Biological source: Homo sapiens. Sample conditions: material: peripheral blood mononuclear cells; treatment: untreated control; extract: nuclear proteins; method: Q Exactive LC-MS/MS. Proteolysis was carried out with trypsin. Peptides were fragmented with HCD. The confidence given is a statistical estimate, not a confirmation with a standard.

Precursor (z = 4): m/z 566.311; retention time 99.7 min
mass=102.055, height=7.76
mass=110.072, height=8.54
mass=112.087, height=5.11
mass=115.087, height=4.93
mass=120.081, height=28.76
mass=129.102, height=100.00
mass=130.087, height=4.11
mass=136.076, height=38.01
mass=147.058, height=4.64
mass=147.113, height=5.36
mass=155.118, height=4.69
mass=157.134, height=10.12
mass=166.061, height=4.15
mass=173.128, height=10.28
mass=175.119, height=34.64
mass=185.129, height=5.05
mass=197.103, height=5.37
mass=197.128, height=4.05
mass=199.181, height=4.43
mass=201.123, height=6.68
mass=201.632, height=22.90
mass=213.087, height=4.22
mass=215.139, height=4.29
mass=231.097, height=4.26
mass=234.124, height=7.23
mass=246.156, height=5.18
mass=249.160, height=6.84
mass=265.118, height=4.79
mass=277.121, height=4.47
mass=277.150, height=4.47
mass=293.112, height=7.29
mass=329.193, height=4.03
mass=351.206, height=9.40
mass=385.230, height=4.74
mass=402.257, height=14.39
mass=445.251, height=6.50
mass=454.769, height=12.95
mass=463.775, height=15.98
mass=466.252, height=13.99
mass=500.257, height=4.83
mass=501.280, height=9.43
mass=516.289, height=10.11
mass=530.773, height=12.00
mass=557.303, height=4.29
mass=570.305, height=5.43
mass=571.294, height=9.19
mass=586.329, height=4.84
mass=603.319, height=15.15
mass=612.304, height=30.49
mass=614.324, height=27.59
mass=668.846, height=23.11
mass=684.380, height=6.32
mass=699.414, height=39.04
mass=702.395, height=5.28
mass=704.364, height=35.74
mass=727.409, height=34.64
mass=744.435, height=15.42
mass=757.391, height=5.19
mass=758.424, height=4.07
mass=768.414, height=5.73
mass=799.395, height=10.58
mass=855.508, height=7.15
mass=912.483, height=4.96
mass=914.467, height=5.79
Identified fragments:
- y1, 175.119
- y3, 402.257
- y3^2+, 201.632
- y6^2+, 351.206
- y8^2+, 466.252
- y9^2+, 530.773
- y10^2+, 612.304
- y11^2+, 668.846
- y12^2+, 704.364
- y13^2+, 768.414
- b5, 557.303
- b6, 614.324
- b7, 727.409
- b8, 855.508
- b9^2+, 463.775
- y3-NH3, 385.230
- y4-NH3, 500.257
- y5-H2O, 570.305
- y5-NH3, 571.294
- y6-NH3, 684.380
- y8-NH3, 914.467
- b2-NH3, 197.103
- b9-H2O^2+, 454.769
- a6, 586.329
- a7, 699.414
- int. AL-CO, 157.134
- int. AL, 185.129
- int. LT-H2O, 197.128
- int. ET-H2O, 213.087
- int. LT, 215.139
- int. ET, 231.097
- int. YE-CO, 265.118
- int. YE, 293.112
- imm. E, 102.055
- imm. R-NH3, 112.087
- imm. Y, 136.076
ID: GRELTGLKALYETELADARR
Estimated probability: 99%
PTMs: none | Molecular formula: C97H164N30O32 | Backbone bonds with an ion: 11 of 19 | Protein match: Lamin-B1 (LMNB1, P20700) | Species: Homo sapiens | Order taken from the database: G1-T5, T13-E14, L15-D17, A18-R19